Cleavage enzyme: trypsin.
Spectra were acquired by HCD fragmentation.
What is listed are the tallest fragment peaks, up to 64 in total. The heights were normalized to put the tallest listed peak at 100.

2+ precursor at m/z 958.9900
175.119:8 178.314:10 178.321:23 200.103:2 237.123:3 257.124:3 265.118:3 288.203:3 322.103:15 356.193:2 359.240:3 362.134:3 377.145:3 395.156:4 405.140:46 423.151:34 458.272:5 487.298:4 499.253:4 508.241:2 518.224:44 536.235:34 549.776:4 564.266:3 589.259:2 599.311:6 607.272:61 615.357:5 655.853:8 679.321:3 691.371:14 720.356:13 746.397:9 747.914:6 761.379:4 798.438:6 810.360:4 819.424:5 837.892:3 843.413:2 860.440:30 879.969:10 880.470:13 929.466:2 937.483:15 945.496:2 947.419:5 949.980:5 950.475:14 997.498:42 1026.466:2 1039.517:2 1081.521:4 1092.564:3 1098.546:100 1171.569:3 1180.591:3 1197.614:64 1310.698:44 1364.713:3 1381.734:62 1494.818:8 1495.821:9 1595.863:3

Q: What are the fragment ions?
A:
1098.546  y9
1197.614  y10
1381.734  y12
607.272  b5
405.140  b3-H2O
1310.698  y11
518.224  b4-H2O
997.498  y8
423.151  b3
536.235  b4
860.440  y7
322.103  b2
691.371  y12++
950.475  parent-NH3++
720.356  b6
880.470  y15++ isotope
879.969  y15++
746.397  y6
1495.821  y13 isotope
1494.818  y13
175.119  y1
655.853  y11++
798.438  y14++
747.914  y13++
599.311  y10++
615.357  y5
819.424  b7
949.980  parent-H2O++
487.298  y4
499.253  y8++
549.776  y9++
395.156  a3
1081.521  y9-NH3
265.118  internal YT
1180.591  y10-NH3
1364.713  y12-NH3
257.124  internal QQ
359.240  y3
237.123  internal YT-CO
1595.863  y14
288.203  y2
1171.569  b10
589.259  b5-H2O
843.413  y7-NH3
508.241  a4
1039.517  b9-H2O
200.103  internal QA

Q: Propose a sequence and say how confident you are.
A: [Carbamyl]-DYTIALVTHNMQQAIR [fairly confident]

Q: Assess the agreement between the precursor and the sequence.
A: The mass error is +4.2 ppm, as the calculated m/z is 958.9860.

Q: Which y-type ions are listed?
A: y1, y2, y3, y4, y5, y6, y7, y8, y9, y10, y11, y12, y13, y14 and y15.

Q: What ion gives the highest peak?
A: m/z 1098.546 is due to y9, that is, the last 9 residues (THNMQQAIR), charge 1+.

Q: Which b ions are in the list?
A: b2, b3, b4, b5, b6, b7 and b10.